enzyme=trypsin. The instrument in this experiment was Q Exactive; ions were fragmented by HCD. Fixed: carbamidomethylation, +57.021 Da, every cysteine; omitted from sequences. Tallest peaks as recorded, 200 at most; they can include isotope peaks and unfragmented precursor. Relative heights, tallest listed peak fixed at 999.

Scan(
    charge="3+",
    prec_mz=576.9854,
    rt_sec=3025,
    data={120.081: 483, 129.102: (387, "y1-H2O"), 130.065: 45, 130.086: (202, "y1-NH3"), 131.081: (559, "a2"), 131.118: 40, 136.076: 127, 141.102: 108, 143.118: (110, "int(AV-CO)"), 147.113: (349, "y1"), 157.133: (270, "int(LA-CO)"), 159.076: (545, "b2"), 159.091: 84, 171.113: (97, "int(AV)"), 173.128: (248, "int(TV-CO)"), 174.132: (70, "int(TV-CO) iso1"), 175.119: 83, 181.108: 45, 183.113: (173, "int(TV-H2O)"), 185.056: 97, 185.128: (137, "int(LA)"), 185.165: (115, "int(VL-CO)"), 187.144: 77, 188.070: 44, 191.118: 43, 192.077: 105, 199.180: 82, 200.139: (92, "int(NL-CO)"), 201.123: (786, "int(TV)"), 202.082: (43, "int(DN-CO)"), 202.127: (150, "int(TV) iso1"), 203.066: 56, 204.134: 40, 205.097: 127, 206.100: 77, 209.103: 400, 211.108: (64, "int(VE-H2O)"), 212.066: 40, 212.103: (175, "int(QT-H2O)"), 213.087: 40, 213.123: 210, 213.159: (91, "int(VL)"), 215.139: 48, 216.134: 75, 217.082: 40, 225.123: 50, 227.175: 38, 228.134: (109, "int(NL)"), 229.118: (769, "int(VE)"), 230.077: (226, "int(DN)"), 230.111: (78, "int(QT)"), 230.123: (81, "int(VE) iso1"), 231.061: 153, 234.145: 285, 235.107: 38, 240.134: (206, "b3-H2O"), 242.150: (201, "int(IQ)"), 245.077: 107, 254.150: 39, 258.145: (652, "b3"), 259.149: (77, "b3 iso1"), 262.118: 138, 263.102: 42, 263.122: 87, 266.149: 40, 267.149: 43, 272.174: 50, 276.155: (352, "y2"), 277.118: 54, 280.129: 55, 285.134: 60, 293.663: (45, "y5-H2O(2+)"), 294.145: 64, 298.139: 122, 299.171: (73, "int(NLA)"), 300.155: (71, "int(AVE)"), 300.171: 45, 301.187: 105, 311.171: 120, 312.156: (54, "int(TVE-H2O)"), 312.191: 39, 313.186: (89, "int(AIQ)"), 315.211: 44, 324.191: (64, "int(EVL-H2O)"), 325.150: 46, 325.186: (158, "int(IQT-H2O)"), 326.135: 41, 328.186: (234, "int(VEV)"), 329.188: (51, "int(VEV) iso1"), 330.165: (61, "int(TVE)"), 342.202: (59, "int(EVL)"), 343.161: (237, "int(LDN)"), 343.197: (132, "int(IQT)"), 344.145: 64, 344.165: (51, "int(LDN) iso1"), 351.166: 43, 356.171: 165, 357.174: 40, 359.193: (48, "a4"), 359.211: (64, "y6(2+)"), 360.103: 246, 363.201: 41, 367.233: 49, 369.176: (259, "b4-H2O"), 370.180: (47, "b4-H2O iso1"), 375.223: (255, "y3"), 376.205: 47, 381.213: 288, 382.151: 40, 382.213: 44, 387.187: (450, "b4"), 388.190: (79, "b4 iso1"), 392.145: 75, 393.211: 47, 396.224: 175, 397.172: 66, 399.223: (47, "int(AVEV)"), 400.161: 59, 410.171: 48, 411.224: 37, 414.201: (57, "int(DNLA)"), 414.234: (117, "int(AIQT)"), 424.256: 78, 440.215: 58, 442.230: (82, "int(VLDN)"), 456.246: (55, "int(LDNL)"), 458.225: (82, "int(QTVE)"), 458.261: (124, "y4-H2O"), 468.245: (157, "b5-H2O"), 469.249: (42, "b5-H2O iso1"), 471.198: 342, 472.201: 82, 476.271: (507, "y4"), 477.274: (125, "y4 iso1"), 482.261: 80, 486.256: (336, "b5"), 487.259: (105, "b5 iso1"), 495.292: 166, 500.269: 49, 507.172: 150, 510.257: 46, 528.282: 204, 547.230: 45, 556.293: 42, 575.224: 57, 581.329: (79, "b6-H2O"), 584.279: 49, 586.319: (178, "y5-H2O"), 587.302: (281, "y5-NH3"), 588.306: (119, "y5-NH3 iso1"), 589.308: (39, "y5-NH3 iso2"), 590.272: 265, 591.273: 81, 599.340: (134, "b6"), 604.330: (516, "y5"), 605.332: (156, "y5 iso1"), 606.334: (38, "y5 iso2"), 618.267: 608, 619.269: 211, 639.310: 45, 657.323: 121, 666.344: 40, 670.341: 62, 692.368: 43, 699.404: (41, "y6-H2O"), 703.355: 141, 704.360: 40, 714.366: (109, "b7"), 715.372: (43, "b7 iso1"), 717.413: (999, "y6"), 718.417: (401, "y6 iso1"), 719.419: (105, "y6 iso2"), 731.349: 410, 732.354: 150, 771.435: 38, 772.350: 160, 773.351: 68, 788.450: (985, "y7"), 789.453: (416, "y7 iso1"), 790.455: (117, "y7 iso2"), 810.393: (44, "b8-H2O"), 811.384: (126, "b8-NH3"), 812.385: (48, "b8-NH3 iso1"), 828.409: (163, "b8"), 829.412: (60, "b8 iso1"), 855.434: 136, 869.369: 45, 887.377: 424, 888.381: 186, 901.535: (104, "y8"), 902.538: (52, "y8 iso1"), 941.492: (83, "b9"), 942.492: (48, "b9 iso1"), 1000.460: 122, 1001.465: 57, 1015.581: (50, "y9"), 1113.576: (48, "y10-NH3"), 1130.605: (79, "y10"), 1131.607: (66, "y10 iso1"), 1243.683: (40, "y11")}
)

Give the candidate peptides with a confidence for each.
SAVEVLDNLAIQTVEK
How sure: confident, 99%
Other candidates: none in contention
Probably co-isolated: AHFDFIIDDEFFSK [z=3] - 209.103 b2, 234.145 y2, 356.171 b3, 381.213 y3, 471.198 b4, 528.282 y4, 618.267 b5, 657.323 y5, 731.349 b6, 772.350 y6, 887.377 y7, 1000.460 y8